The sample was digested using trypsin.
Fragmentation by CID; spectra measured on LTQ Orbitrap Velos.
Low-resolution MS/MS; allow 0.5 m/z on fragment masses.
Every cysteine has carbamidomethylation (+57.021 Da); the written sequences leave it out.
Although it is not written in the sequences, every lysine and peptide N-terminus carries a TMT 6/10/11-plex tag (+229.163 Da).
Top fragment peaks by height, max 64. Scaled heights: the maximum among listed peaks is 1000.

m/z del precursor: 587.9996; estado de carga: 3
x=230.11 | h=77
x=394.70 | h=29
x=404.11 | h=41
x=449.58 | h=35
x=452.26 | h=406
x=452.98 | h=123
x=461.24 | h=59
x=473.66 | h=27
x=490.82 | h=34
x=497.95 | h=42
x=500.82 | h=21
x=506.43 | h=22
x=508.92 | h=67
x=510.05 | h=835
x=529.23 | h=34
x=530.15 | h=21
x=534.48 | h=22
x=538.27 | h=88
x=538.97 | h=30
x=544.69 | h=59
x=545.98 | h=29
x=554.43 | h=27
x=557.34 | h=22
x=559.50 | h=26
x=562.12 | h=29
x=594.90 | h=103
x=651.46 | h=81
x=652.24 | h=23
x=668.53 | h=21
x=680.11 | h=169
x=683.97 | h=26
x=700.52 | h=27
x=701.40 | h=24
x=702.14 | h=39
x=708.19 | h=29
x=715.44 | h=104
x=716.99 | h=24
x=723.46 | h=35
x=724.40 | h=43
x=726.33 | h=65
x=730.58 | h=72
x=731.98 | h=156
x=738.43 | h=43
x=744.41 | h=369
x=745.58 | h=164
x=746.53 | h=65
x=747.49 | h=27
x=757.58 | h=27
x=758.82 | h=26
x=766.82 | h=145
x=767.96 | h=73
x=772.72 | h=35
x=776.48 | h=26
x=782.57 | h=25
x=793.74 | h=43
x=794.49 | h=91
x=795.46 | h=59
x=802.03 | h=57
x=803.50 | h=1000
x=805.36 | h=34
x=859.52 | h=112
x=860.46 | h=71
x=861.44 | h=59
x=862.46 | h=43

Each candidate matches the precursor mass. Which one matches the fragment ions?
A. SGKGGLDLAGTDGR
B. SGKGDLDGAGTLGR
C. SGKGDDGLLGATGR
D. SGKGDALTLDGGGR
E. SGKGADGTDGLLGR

Answer: C
Count the b and y ions that match: 5 for A, 9 for B, 15 for C, 10 for D and 7 for E.

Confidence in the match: 99%
Peak labels: {"452.26": "b(5)^2", "461.24": "y(5)", "510.05": "b(6)^2", "538.27": "b(7)^2", "594.90": "b(8)^2", "651.46": "b(9)^2", "680.11": "b(10)^2", "715.44": "b(11)^2", "744.41": "y(8)", "745.58": "y(8) isotope", "794.49": "b(13)^2", "859.52": "y(9)", "860.46": "y(9) isotope"}